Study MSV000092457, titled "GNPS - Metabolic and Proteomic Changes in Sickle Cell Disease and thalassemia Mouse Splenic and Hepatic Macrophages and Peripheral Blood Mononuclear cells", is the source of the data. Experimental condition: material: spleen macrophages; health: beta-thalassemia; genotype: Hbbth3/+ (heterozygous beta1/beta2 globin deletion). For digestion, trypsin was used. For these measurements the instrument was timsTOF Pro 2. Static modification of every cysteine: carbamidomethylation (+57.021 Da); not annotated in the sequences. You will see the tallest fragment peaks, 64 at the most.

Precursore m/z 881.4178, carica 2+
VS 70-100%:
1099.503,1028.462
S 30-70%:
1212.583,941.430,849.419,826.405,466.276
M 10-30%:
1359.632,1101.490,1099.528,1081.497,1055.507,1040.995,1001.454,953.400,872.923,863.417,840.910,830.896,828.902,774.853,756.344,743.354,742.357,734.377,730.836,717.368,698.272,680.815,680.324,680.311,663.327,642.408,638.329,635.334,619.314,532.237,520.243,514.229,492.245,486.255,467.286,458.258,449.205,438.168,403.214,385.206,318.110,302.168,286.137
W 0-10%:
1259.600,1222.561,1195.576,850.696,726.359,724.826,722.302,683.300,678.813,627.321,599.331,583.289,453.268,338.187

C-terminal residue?
Lysine (K).

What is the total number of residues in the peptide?
The peptide is 16 residues long.

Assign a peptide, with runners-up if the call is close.
TLSTM(+15.99)IASDTSGDYRK
Probability correct: 99%

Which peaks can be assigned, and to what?
302.17 (b3) | 385.21 (b4-18) | 403.21 (b4) | 449.21 (LSTM(+15.99) internal) | 466.28 (y3) | 486.26 (b5-64) | 532.24 (b5-18) | 638.33 (y5) | 663.33 (b6) | 680.31 (y12^2) | 680.82 (y12^2 13C) | 730.84 (y13^2) | 734.38 (b7) | 826.41 (y7) | 830.90 (y15^2) | 849.42 (p-64^2) | 941.43 (y8) | 1028.46 (y9) | 1081.50 (y10-18) | 1099.50 (y10) | 1212.58 (y11) | 1359.63 (y12)